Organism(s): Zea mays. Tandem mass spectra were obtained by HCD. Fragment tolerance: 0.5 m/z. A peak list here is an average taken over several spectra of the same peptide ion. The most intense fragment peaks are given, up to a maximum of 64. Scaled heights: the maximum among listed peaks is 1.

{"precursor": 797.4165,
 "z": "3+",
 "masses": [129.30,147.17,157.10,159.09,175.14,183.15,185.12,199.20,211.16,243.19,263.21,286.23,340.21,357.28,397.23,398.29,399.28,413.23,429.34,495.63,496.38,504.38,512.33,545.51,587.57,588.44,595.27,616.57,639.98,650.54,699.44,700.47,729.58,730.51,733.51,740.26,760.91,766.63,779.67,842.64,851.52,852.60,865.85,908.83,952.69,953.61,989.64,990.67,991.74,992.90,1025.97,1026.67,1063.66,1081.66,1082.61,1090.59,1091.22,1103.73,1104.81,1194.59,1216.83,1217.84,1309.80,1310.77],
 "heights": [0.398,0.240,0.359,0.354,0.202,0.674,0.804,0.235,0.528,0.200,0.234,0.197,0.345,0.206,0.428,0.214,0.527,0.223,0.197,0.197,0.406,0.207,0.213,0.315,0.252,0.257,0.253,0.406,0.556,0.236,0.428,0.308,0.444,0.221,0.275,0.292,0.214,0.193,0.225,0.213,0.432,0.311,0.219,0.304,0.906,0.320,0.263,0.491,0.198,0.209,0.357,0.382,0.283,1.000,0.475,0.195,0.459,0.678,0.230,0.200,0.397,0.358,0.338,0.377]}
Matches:
1. PLEFSSSDSSHLNFLLAASVLR | 99%
Modified residues: none | Formula: C107H168N28O34 | Calculated monoisotopic mass: 2389.2278 Da | Explained intensity: 35% | Backbone bonds with an ion: 13 of 21
Peak labels:
mz,ion
157.10,y1-H2O
175.14,y1
183.15,a2
211.16,b2
340.21,b3
495.63,y9++
545.51,y5
616.57,y6
729.58,y7
730.51,y7 isotope
842.64,y8
865.85,y16++
908.83,y17++
952.69,y18++
989.64,y9
1025.97,y19++
1090.59,y20++
1103.73,y10
1104.81,y10 isotope
1216.83,y11
1217.84,y11 isotope